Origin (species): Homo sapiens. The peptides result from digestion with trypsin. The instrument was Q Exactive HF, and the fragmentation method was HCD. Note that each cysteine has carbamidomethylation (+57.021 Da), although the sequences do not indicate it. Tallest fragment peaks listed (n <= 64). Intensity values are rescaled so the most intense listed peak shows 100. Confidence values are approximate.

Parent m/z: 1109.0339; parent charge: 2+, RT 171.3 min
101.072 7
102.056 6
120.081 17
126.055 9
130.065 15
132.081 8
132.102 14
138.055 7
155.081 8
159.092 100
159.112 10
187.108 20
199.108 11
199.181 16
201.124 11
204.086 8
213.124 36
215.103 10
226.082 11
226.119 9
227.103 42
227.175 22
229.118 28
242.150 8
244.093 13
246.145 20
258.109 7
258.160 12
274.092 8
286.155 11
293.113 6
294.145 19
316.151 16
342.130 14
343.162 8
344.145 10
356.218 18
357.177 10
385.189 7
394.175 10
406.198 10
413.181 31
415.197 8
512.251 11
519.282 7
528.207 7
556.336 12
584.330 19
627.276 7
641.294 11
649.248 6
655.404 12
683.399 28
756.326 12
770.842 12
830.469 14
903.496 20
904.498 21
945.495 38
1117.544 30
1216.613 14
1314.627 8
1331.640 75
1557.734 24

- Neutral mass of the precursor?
  2216.053 Da, calculated as (m/z − 1.00728) × 2.

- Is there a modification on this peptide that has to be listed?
  No, there is none to report.

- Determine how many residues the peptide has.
  Its length is 18 residues.

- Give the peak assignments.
  132.10 y(1) +L | 246.15 y(2) +N | 584.33 b(4) | 683.40 b(5) +V | 830.47 b(6) +F | 945.50 b(7) +D | 1117.54 b(9) +GD | 1216.61 b(10) +V | 1331.64 b(11) +D | 1557.73 b(13) +PE | 229.12 y(2)-NH3 | 357.18 y(3)-H2O | 556.34 a(4) | 655.40 a(5) | 187.11 internal-DV-CO | 199.11 internal-PE-CO | 215.10 internal-DV | 226.08 internal-EN-H2O | 227.10 internal-PE | 244.09 internal-EN | 258.16 internal-WV-CO | 286.16 internal-WV | 342.13 internal-DPE | 343.16 internal-VEN | 413.18 internal-PEW | 415.20 internal-EWV | 512.25 internal-PEWV | 528.21 internal-DPEW | 641.29 internal-PEWVE | 101.07 imm. Q | 102.06 imm. E | 120.08 imm. F | 159.09 imm. W

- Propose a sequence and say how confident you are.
  RQWIVFDGDVDPEWVENL, 99%